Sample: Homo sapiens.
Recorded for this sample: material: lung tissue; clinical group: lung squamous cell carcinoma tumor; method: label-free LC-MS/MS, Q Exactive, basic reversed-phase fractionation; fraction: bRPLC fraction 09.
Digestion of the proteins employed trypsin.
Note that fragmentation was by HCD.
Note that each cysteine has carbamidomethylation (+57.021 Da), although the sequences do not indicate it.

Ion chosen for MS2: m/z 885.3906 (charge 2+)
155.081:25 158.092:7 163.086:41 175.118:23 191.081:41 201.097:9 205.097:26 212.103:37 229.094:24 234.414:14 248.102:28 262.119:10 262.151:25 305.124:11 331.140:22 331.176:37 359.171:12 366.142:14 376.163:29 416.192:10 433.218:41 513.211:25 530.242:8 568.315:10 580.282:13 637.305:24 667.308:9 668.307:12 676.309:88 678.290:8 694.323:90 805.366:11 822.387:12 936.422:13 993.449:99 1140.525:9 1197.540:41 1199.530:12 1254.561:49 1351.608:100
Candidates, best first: {"[+43.0058]-FGGNPGGFGNQGGFGNSR": "99%"}
Theoretical neutral mass: 1768.7666 Da
Error: +0.0 ppm
Intensity explained: 85%
Bond coverage: 16 of 17
Source protein: TAR DNA-binding protein 43 (TARDBP, Q13148)
Position in protein: 276-293
Organism: Homo sapiens
Measured neutral mass: 1768.767 Da
Assigned peaks:
155.081 25 PG internal
158.092 7 y1-NH3
163.086 41 a1
175.118 23 y1
191.081 41 b1
201.097 9 unassigned
205.097 26 GF internal
212.103 37 NP internal
229.094 24 GGN internal
234.414 14 unassigned
248.102 28 b2
262.119 10 GGF internal
262.151 25 y2
305.124 11 b3
331.140 22 unassigned
331.176 37 unassigned
359.171 12 y3-NH3
366.142 14 unassigned
376.163 29 GFGN internal
416.192 10 y4-NH3
433.218 41 y4
513.211 25 unassigned
530.242 8 unassigned
568.315 10 unassigned
580.282 13 y5
637.305 24 y6
667.308 9 y14-H2O^2+
668.307 12 unassigned
676.309 88 y14^2+
678.290 8 unassigned
694.323 90 y7
805.366 11 y8-NH3
822.387 12 y8
936.422 13 y9
993.449 99 y10
1140.525 9 y11
1197.540 41 y12
1199.530 12 unassigned
1254.561 49 y13
1351.608 100 y14